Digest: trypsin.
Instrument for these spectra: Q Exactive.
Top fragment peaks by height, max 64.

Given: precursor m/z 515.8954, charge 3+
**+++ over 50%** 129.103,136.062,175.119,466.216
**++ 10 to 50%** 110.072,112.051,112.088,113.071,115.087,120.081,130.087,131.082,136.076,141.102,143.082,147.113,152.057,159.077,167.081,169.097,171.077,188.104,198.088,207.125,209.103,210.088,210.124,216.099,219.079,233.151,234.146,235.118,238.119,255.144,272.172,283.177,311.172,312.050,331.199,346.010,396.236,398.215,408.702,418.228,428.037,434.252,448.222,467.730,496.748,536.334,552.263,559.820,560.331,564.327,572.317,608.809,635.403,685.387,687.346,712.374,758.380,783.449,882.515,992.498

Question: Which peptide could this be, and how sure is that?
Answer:
  ASS[Phospho]VEPHADGSGVPR [0.90]
  AS[Phospho]SVEPHADGSGVPR [0.10]
The doubt is over which residue is modified.

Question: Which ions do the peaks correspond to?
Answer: 175.12 is y1, 272.17 is y2, 572.32 is y6, 687.35 is y7, 758.38 is y8, 448.22 is y9++, 992.50 is y10, 496.75 is y10++, 159.08 is b2, 255.14 is y2-NH3, 552.26 is y11-H2O++, 131.08 is a2, 110.07 is imm H, 112.09 is imm R-NH3

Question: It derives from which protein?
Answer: High-temperature-induced dauer-formation protein (NCU06676, V5IPC5), residues 657 to 671.